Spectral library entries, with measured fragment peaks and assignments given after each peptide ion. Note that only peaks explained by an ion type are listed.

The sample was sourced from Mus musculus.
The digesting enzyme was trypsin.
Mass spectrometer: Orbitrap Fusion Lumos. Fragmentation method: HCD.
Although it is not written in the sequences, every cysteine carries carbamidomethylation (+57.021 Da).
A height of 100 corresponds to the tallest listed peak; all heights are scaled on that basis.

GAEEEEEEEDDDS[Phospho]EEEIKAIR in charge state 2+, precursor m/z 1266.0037
175.120	16	y_1
241.083	11	EE-18 internal
258.109	8	b_3
259.094	17	EE internal
288.204	9	y_2
359.243	32	y_3
369.142	8	b_4-18
370.126	8	EEE-18 internal
387.153	12	b_4
388.138	12	EEE internal
487.338	30	y_4
498.187	10	b_5-18
516.195	8	b_5
600.423	17	y_5
627.227	9	b_6-18
645.239	9	b_6
729.465	13	y_6
756.271	4	b_7-18
774.283	9	b_7
858.510	10	y_7
903.327	8	b_8
959.410	7	y_16-98(2+)
987.551	9	y_8
1023.934	9	y_17-98(2+)
1032.366	3	b_9
1056.572	12	y_9-98
1088.463	7	y_18-98(2+)
1152.976	7	y_19-98(2+)
1154.558	9	y_9
1171.599	18	y_10-98
1217.011	100	prec-98(2+)
1256.996	6	prec-18(2+)
1269.587	6	y_10
1286.625	16	y_11-98
1384.615	6	y_11
1401.653	17	y_12-98
1499.628	4	y_12
1530.699	16	y_13-98
1659.739	13	y_14-98
How sure: almost certain